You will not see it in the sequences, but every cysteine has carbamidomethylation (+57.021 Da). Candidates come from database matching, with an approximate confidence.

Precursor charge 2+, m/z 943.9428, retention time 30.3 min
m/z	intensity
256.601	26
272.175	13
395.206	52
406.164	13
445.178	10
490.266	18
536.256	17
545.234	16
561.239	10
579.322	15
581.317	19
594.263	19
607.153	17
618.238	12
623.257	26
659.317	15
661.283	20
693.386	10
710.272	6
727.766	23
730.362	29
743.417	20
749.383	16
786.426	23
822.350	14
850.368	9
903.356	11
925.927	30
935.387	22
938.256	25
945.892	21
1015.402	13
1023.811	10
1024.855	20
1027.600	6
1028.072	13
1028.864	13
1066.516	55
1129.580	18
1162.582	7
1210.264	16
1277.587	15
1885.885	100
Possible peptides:
#1 AQVM[Oxidation]DM[Oxidation]LSSQANLAGYR [90%]
Mods: oxidation on M4 and oxidation on M6; Formula: C77H127N23O28S2; Theoretical neutral mass: 1885.8662 Da; Precursor error: +2.5 ppm; Backbone bonds with an ion: 4 of 16; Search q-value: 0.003; Protein match: NAD(P) transhydrogenase subunit alpha part 1 (CCNA_03414, A0A0H3CC88); Location: 129-145; Species: Caulobacter vibrioides; Observed mass: 1885.871 Da; Order not shown by the fragments: A1-D5, M6-L7, S8-N12, L13-A14, G15-R17
Annotated peaks:
y3 395.206
y5 579.322
y10 1066.516
b5 561.239
y11-NH3 1162.582

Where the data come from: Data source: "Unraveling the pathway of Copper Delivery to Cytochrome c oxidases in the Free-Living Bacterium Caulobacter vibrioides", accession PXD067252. In terms of species, the sample is from Caulobacter vibrioides NA1000. The sample: strain: NA1000; material: whole cells. Proteins were subjected to digestion with trypsin. Spectra were acquired on timsTOF Pro.